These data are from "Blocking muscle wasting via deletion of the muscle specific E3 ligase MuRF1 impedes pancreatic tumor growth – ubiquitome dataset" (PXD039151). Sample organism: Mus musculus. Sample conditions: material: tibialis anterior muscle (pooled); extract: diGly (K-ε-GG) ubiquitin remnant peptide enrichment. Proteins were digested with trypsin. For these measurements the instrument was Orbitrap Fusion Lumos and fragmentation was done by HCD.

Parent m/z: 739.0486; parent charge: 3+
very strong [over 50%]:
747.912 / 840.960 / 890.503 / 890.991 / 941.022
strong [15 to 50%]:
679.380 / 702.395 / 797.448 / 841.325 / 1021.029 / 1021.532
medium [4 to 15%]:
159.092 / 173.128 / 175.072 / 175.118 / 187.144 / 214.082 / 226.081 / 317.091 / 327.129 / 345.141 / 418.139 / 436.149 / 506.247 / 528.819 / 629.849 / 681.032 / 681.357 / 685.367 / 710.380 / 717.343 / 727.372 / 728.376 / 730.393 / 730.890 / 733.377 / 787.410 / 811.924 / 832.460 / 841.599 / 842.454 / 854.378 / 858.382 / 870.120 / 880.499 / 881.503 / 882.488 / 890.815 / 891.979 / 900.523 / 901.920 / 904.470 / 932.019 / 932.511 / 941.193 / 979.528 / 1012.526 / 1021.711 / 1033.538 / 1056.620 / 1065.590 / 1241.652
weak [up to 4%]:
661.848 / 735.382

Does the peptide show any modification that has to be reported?
Yes. On the peptide: carbamidomethylation on C3.

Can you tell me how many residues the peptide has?
Length: 20 residues.

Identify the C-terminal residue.
The residue is arginine (R).

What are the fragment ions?
840.960: y15 2+ | 941.022: y17 2+ | 890.503: y16 2+ | 747.912: y13 2+ | 1021.532: b19 2+ 13C | 702.395: y6 | 797.448: y14 2+ | 1021.029: b19 2+ | 679.380: y12 2+ | 629.849: y11 2+ | 175.118: y1 | 528.819: y9 2+ | 317.091: b3-H2O | 418.139: b4-H2O | 881.503: y16-H2O 2+ | 1056.620: y9 | 832.460: y15-NH3 2+ | 685.367: y6-NH3 | 900.523: y8 | 175.072: b2 | 1012.526: y18-NH3 2+ | 932.511: y17-NH3 2+ | 858.382: b8 | 1241.652: y11-NH3 | 733.377: precursor-NH3 3+ | 932.019: y17-H2O 2+ | 436.149: b4

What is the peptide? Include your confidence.
  SSC(cam)TVSVHVSDRVVPPSFVR | 99%

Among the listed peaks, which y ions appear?
y1, y6, y8, y9, y11, y12, y13, y14, y15, y16 and y17.

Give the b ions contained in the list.
b2, b4, b8 and b19.

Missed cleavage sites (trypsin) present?
1, C-terminal to R12.

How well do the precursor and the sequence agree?
From the calculated m/z, 739.0478, an error of +1.1 ppm follows.